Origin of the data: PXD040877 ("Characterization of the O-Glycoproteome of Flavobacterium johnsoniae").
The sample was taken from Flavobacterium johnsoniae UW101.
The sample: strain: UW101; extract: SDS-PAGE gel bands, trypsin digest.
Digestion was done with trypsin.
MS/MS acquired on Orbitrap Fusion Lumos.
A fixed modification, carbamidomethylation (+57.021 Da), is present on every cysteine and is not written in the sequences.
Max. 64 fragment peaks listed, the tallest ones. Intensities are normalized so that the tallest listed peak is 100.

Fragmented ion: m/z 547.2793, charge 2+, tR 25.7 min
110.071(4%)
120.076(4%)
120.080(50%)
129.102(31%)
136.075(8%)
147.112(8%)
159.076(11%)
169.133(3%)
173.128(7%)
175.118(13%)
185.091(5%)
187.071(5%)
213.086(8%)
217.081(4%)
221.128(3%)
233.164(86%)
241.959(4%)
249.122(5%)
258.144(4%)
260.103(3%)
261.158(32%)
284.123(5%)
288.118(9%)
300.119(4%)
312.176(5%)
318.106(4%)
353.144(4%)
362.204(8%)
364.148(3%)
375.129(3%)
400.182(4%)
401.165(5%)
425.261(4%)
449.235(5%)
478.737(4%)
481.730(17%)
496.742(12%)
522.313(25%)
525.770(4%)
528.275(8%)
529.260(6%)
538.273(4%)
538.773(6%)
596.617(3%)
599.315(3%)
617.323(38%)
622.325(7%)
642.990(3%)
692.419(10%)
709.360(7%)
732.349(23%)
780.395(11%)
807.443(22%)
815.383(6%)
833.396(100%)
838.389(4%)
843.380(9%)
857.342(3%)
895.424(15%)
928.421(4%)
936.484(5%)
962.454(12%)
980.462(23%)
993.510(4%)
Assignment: IFTDAPSTNK
Match probability: 99%
Other contenders: none in contention
Modifications: none
Monoisotopic mass: 1092.5451 Da
Precursor error: -1.0 ppm
Bonds covered: 8 of 9
Taxon: Flavobacterium johnsoniae
Stretches of unproven order: A5-P6
Peak identities:
120.08 → imm F
129.10 → y1-H2O
147.11 → y1
159.08 → int. DA-CO
185.09 → int. PS
187.07 → int. DA
217.08 → int. TD
221.13 → int. FT-CO
233.16 → a2
249.12 → int. FT
261.16 → b2
284.12 → int. DAP
288.12 → int. TDA
362.20 → b3
364.15 → int. FTD
400.18 → int. PSTN
449.24 → y4
481.73 → y9-H2O++
528.28 → y5-H2O
529.26 → y5-NH3
538.27 → precursor-H2O++
599.32 → y6-H2O
617.32 → y6
732.35 → b7
815.38 → b8-H2O
833.40 → b8
962.45 → y9-H2O
980.46 → y9
Further peaks fit a co-eluting peptide: VPDASGVYQR (2+), giving y1 175.12, y5 622.33, y6 709.36, y7 780.40, y8 895.42